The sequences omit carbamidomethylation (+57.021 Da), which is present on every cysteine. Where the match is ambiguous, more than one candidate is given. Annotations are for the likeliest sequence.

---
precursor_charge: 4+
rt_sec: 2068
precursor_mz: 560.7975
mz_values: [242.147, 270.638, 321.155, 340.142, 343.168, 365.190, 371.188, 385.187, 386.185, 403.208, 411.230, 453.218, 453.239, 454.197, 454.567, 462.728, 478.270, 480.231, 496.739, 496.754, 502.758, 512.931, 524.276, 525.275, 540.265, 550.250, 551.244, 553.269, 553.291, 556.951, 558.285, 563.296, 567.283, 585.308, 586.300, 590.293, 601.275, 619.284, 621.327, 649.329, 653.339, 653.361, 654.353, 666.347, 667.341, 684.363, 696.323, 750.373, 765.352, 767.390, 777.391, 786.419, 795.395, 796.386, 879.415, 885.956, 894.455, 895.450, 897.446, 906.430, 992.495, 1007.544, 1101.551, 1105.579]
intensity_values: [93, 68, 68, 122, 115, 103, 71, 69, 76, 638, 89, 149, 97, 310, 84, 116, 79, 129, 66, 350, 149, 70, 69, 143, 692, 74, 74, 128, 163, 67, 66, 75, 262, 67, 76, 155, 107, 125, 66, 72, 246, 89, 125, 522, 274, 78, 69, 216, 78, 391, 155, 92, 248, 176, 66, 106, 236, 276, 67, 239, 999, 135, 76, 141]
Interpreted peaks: 242.15 b(2) | 270.64 y(4)^2 | 365.19 internal HQV | 371.19 b(3) | 386.19 y(3)-NH3 | 403.21 y(3) | 453.24 internal LPQN | 454.20 internal STHQ | 478.27 internal HQVL | 496.75 y(8)^2 | 524.28 y(13)^3 | 540.27 y(4) | 553.29 y(9)^2 | 750.37 y(6)-NH3 | 767.39 y(6) | 777.39 y(13)-NH3^2 | 885.96 y(15)^2 | 895.45 y(7) | 992.50 y(8) | 1105.58 y(9)
Leading candidate: IQEVLSTHQVLPQNIHPMR, probability 0.99
Formula: C98H162N30O28S
Calculated mass: 2239.1896 Da
Precursor mass error: -12.8 ppm
Explained intensity: 48%
Backbone bonds with an ion: 10 of 18
Observed mass: 2239.161 Da
Order taken from the database: I1-Q2, L5-S6, T7-V10, N14-I15, P17-R19

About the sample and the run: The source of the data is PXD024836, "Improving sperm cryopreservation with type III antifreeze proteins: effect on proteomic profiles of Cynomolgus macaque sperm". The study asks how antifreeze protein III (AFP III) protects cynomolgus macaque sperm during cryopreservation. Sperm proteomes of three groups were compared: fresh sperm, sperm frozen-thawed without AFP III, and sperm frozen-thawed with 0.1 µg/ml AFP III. The sample was digested using trypsin. Acquisition was done on timsTOF Pro.